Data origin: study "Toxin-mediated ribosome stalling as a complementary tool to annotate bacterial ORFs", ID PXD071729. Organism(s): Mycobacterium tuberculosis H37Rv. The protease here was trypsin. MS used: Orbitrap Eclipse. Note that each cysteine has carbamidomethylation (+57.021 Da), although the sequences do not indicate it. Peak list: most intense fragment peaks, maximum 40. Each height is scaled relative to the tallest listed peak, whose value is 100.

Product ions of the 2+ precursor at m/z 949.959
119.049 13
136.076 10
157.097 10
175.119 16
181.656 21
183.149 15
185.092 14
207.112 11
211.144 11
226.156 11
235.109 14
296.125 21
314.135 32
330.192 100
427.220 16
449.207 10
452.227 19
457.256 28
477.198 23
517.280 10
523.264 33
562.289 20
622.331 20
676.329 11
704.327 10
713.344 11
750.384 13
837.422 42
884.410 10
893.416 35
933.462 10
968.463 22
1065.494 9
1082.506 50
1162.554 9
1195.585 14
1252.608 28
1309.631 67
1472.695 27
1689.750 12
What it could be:
- IPSEYGGLNMSQVAYNR, 99%
Modifications: none
Elemental formula: C82H127N23O27S
Calculated monoisotopic mass: 1897.8992 Da
Intensity explained: 69%
Bond coverage: 14 of 16
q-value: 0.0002
Protein: Probable acyl-CoA dehydrogenase FadE10 (fadE10, P9WQF7)
Position in protein: 100-116
Measured neutral mass: 1897.903 Da
Order not fixed by the main ion series: S3-E4, Y15-N16
Peak identities: imm. Y 136.08, internal PS-CO 157.10, y1 175.12, a2 183.15, internal PS 185.09, internal AY-CO 207.11, b2 211.14, internal AY 235.11, internal PSE-H2O 296.13, internal PSE 314.14, b4 427.22, y3 452.23, internal PSEY 477.20, y4 523.26, y5 622.33, a7 676.33, b7 704.33, y6 750.38, y7 837.42, y16-H2O++ 884.41, y16++ 893.42, y8 968.46, y9 1082.51, y10 1195.59, y11 1252.61, y12 1309.63, y13 1472.70